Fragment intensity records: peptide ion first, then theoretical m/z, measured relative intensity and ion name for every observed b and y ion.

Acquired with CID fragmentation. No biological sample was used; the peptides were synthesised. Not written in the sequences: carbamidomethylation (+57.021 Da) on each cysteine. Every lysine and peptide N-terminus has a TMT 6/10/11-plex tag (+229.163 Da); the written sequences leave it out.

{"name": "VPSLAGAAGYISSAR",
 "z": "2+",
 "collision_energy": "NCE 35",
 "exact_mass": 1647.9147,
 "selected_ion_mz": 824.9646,
 "data": {"329.2386": [30, "b1"], "377.1981": [2, "y7(2+)"], "420.2201": [1, "y4"], "513.3234": [2, "b3"], "533.3042": [2, "y5"], "626.4075": [5, "b4"], "660.8489": [5, "y14(2+)"], "696.3675": [2, "y6"], "697.4446": [6, "b5"], "753.3890": [5, "y7"], "754.4661": [4, "b6"], "895.4632": [2, "y9"], "896.5403": [3, "b8"], "952.4847": [12, "y10"], "953.5618": [6, "b9"], "1023.5218": [10, "y11"], "1116.6251": [4, "b10"], "1136.6058": [3, "y12"], "1223.6378": [2, "y13"], "1229.7091": [2, "b11"], "1320.6907": [100, "y14"], "1474.8103": [2, "b14"]}}

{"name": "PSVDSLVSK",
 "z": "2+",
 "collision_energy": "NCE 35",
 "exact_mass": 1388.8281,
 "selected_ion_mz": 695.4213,
 "data": {"376.2757": [13, "y1"], "414.2550": [14, "b2"], "463.3078": [32, "y2"], "513.3234": [10, "b3"], "562.3762": [22, "y3"], "628.3503": [100, "b4"], "675.4603": [10, "y4"], "715.3824": [11, "b5"], "762.4922": [95, "y5"], "828.4664": [20, "b6"], "877.5192": [29, "y6"], "927.5349": [23, "b7"], "976.5876": [8, "y7"], "1014.5669": [6, "b8"], "1063.6196": [6, "y8"]}}

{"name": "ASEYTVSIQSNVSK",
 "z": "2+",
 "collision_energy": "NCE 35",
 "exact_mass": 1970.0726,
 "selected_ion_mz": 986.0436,
 "data": {"301.2073": [6, "b1"], "376.2757": [17, "y1"], "388.2393": [8, "b2"], "463.3078": [33, "y2"], "517.2819": [41, "b3"], "562.3762": [13, "y3"], "676.4191": [15, "y4"], "680.3453": [36, "b4"], "763.4511": [59, "y5"], "781.3929": [53, "b5"], "835.9435": [7, "y13(2+)"], "880.4614": [63, "b6"], "891.5097": [55, "y6"], "967.4934": [40, "b7"], "1004.5938": [24, "y7"], "1080.5775": [16, "b8"], "1091.6259": [100, "y8"], "1190.6942": [34, "y9"], "1208.6360": [29, "b9"], "1291.7419": [30, "y10"], "1295.6681": [7, "b10"], "1409.7109": [11, "b11"], "1454.8052": [28, "y11"], "1508.7794": [17, "b12"], "1583.8478": [5, "y12"], "1595.8114": [9, "b13"], "1670.8799": [11, "y13"]}}

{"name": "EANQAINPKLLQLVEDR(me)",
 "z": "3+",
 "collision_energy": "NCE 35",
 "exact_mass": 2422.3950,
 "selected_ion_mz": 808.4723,
 "data": {"304.1616": [17, "y2"], "359.2128": [10, "b1"], "430.2499": [6, "b2"], "433.2041": [2, "y3"], "532.2725": [5, "y4"], "544.2928": [9, "b3"], "645.3566": [9, "y5"], "672.3514": [16, "b4"], "678.9243": [3, "y9(2+)"], "712.9167": [37, "b9(2+)"], "727.4506": [75, "y10(2+)"], "743.3885": [30, "b5"], "769.4587": [34, "b10(2+)"], "773.4152": [6, "y6"], "784.4721": [43, "y11(2+)"], "826.0008": [8, "b11(2+)"], "841.0141": [3, "y12(2+)"], "856.4726": [24, "b6"], "876.5327": [4, "y13(2+)"], "886.4993": [13, "y7"], "890.0301": [38, "b12(2+)"], "940.5620": [7, "y14(2+)"], "946.5721": [29, "b13(2+)"], "970.5155": [33, "b7"], "996.1063": [27, "b14(2+)"], "997.5834": [14, "y15(2+)"], "999.5833": [13, "y8"], "1033.1021": [25, "y16(2+)"], "1060.6276": [59, "b15(2+)"], "1067.5682": [2, "b8"], "1118.1411": [100, "b16(2+)"], "1453.8939": [6, "y10"], "1567.9369": [3, "y11"]}}